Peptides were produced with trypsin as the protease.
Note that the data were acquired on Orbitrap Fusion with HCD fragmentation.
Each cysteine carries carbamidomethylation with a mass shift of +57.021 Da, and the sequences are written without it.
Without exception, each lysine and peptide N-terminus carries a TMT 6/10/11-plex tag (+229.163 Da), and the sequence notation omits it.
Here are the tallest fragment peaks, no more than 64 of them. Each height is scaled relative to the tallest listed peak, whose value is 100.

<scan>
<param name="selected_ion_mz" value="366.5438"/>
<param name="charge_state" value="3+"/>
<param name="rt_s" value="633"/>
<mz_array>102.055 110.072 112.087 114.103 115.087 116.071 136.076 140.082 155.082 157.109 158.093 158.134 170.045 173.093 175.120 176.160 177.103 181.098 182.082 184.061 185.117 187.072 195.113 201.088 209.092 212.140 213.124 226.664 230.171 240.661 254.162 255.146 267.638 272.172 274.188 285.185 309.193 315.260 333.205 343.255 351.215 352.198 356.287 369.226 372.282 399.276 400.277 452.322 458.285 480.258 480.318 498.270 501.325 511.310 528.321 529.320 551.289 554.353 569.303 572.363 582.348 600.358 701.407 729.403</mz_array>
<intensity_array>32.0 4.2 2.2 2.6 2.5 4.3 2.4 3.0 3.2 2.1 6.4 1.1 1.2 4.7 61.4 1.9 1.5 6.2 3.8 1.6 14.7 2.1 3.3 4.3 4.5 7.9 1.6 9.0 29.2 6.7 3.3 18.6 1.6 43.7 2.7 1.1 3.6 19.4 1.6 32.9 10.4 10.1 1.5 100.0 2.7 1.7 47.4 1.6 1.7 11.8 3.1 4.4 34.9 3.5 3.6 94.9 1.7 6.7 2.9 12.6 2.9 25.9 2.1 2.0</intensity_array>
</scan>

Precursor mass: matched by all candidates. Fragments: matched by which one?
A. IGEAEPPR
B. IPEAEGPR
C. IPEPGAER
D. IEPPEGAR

Answer: A (IGEAEPPR).

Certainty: 99%
Fragment ions:
- 369.23: y3
- 529.32: b3
- 175.12: y1
- 400.28: b2
- 272.17: y2
- 501.33: a3
- 343.26: b1
- 102.06: Imm-E
- 230.17: tag ion
- 600.36: b4
- 315.26: a1
- 255.15: y2-NH3
- 185.12: y3^2
- 572.36: a4
- 480.26: y4-H2O
- 351.22: y3-H2O
- 352.20: y3-NH3
- 158.09: y1-NH3
- 173.09: internal EA-CO
- 498.27: y4
- 201.09: internal EA
- 511.31: b3-H2O
- 195.11: internal PP
- 254.16: y2-H2O
- 582.35: b4-H2O
- 569.30: y5
- 372.28: a2
- 112.09: Imm-R-NH3
- 157.11: y1-H2O
- 701.41: a5
- 187.07: internal GE
- 729.40: b5